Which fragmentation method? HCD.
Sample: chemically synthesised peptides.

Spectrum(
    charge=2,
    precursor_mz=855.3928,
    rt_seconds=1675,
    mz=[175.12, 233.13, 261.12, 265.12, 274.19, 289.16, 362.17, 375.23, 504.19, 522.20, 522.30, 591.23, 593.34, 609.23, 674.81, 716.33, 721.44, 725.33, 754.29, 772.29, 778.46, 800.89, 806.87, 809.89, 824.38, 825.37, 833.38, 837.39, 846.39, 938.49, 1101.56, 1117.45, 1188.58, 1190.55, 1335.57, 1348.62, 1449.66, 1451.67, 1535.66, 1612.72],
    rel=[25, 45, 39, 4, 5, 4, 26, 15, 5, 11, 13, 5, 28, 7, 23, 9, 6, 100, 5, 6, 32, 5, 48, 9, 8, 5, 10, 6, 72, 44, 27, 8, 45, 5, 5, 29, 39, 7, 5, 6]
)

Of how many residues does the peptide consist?
Length: 14 residues.

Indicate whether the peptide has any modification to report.
Yes. The peptide carries the following: carbamidomethylation on C4 and carbamidomethylation on C7.

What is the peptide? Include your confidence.
PYTC[Carbamidomethyl]SYC[Carbamidomethyl]GKAFTVR 0.99

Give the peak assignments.
y_1 +R 175.12 | y_2 +V 274.19 | y_3 +T 375.23 | y_4 +F 522.30 | y_5 +A 593.34 | y_6 +K 721.44 | y_7 +G 778.46 | y_8 +C[Carbamidomethyl] 938.49 | y_9 +Y 1101.56 | y_10 +S 1188.58 | y_11 +C[Carbamidomethyl] 1348.62 | y_11²⁺ 674.81 | y_12 +T 1449.66 | y_12²⁺ 725.33 | y_13 +Y 1612.72 | y_13²⁺ 806.87 | b_2 +PY 261.12 | b_3 +T 362.17 | b_4 +C[Carbamidomethyl] 522.20 | b_5 +S 609.23 | b_6 +Y 772.29 | b_9 +C[Carbamidomethyl]GK 1117.45 | b_13 1535.66 | y_12-H2O²⁺ 716.33 | b_4-H2O 504.19 | b_5-H2O 591.23 | b_6-H2O 754.29 | a_2 233.13 | prec-H2O²⁺ 846.39 | internal YT 265.12

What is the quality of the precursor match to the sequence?
Calculated m/z: 855.3924; error: +0.5 ppm.

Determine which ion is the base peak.
m/z 725.33 is due to y_12²⁺, that is, the last 12 residues (TCSYCGKAFTVR), charge 2+.

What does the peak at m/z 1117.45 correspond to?
m/z 1117.45, ion b_9, the first 9 residues (PYTCSYCGK), charge 1+.

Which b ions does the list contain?
b2, b3, b4, b5, b6, b9 and b13.